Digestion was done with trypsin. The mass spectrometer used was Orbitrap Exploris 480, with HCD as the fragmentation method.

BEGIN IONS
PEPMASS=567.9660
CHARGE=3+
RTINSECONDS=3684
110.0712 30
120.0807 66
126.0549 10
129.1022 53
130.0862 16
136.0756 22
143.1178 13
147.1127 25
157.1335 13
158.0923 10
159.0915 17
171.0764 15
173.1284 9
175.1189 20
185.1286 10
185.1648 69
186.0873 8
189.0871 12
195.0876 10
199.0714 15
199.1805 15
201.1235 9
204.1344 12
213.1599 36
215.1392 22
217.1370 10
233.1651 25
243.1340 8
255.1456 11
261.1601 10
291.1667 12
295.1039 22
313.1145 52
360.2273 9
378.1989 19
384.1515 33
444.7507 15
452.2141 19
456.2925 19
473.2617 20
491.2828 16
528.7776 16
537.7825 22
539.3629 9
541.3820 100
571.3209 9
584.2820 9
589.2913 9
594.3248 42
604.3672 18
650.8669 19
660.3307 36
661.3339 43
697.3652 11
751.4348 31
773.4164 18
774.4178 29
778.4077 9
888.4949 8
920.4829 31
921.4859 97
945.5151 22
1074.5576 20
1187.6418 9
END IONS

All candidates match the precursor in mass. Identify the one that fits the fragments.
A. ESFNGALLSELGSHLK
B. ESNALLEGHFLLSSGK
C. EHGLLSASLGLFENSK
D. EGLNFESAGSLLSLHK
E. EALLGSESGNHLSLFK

B, i.e. ESNALLEGHFLLSSGK. Matched b and y fragment ions: 1 for A, 16 for B, 1 for C, 2 for D and 2 for E.

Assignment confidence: almost certain
Ion assignments: imm H = 110.0712 | imm F = 120.0807 | y1-H2O = 129.1022 | y1-NH3 = 130.0862 | y1 = 147.1127 | a2 = 189.0871 | b2-H2O = 199.0714 | y2 = 204.1344 | y3 = 291.1667 | b3-H2O = 313.1145 | y4 = 378.1989 | b4-H2O = 384.1515 | y8++ = 444.7507 | y9++ = 473.2617 | y5 = 491.2828 | y10-H2O++ = 528.7776 | y10++ = 537.7825 | y11++ = 594.3248 | y6 = 604.3672 | y12++ = 650.8669 | b13-H2O++ = 697.3652 | y7 = 751.4348 | y15-NH3++ = 778.4077 | y8 = 888.4949 | y9 = 945.5151 | y10 = 1074.5576 | y11 = 1187.6418